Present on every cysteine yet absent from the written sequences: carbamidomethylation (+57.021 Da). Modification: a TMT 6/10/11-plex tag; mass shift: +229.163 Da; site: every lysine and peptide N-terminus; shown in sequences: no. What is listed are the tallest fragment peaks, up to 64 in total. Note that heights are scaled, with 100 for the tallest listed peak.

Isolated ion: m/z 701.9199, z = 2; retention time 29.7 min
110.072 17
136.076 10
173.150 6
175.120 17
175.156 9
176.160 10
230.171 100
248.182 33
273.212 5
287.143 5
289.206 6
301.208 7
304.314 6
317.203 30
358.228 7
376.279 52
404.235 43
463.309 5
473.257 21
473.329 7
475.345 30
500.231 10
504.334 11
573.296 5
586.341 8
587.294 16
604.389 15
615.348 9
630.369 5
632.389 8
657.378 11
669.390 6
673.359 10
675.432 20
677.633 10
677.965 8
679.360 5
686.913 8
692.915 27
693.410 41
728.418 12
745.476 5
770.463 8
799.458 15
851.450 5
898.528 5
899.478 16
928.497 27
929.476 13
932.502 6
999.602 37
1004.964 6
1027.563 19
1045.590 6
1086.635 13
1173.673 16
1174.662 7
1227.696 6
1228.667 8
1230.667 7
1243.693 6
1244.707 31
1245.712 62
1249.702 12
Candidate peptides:
  SSPNLAEVK | firm
Monoisotopic mass: 1401.8233 Da
Error: +1.4 ppm
Backbone bonds with an ion: 6 of 8
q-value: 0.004
Protein's organism: Rattus norvegicus
Neutral mass: 1401.825 Da
Identified fragments:
230.171 → tag ion
289.206 → a1+
317.203 → b1+
376.279 → y1+
404.235 → b2+
475.345 → y2+
604.389 → y3+
675.432 → y4+
692.915 → p-H2O++
693.410 → p-NH3++
728.418 → b5+
799.458 → b6+
928.497 → b7+
999.602 → y7+
1027.563 → b8+
1086.635 → y8+

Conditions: The biological material was derived from Rattus norvegicus. Sample conditions: material: adenohypophysis; multiplexed conditions: negative control and GnRH (gonadorelin) treated. The peptides result from digestion with trypsin. Instrument used: Q Exactive HF. Fragmentation used: HCD.